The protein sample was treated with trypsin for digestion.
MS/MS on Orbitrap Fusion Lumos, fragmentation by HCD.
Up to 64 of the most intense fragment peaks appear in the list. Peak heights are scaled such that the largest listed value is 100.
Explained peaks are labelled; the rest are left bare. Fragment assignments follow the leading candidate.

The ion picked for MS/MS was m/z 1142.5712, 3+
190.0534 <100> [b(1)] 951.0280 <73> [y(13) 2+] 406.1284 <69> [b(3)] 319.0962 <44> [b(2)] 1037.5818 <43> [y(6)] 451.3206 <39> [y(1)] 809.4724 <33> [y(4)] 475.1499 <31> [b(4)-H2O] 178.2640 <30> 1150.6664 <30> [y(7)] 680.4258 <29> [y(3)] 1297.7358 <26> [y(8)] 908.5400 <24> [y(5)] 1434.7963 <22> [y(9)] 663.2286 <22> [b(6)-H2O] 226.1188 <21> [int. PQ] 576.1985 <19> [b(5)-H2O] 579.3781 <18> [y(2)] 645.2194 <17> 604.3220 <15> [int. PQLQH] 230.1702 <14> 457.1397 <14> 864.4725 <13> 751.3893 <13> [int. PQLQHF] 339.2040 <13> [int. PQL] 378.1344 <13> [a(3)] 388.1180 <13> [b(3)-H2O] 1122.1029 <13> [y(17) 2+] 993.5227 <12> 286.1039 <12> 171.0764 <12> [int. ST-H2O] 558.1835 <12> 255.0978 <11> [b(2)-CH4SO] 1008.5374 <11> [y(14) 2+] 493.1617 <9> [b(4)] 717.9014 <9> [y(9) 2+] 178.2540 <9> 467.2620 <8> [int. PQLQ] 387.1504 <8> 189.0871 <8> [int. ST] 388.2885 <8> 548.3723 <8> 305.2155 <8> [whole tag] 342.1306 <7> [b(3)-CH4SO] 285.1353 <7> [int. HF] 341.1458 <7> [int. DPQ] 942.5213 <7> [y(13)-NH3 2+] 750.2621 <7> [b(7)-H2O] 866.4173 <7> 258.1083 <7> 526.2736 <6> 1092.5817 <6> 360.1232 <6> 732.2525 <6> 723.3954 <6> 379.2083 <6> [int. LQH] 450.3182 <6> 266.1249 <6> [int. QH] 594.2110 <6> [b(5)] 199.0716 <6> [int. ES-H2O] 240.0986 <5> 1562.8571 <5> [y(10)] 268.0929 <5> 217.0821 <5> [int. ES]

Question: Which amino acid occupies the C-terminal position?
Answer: Lysine (K).

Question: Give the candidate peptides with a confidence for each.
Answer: [Acetyl]-M[Oxidation]ESSTSSSGSALGAVDPQLQHFIEVETQK[TMTpro]
Estimated confidence: 0.90

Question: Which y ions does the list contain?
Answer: y1, y2, y3, y4, y5, y6, y7, y8, y9, y10, y13, y14 and y17.

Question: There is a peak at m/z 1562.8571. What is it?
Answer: The peak at m/z 1562.8571 belongs to y(10), i.e. the last 10 residues (QHFIEVETQK), charge 1+.

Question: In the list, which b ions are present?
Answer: b1, b2, b3, b4 and b5.